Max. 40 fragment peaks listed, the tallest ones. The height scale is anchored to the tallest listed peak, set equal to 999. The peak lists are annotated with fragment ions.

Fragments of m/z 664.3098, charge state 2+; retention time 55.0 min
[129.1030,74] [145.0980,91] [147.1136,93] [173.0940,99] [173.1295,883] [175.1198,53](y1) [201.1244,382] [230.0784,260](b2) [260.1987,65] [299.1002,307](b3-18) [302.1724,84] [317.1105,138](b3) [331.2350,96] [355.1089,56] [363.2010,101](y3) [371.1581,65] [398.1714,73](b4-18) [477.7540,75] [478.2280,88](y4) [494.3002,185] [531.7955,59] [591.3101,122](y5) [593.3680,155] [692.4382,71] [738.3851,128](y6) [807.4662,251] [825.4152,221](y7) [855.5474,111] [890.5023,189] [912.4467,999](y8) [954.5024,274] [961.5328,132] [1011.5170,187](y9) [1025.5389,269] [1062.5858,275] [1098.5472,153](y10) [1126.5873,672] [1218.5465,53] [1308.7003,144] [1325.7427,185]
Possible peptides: {"DNSVSSFLDSTR": 0.99}
Mods: none
Molecular formula: C54H86N16O23
Calculated mass: 1326.6052 Da
Mass error: -0.1 ppm
Backbone bonds with an ion: 9 of 11
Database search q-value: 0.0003
Protein's organism: Mus musculus
Order not fixed by the main ion series: D1-N2, S10-T11

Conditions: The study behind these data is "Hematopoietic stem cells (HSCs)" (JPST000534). Taxon: Mus musculus. Conditions of this sample: material: hematopoietic stem cells. Protein cleavage by trypsin. The measurements were made on Orbitrap Fusion Lumos.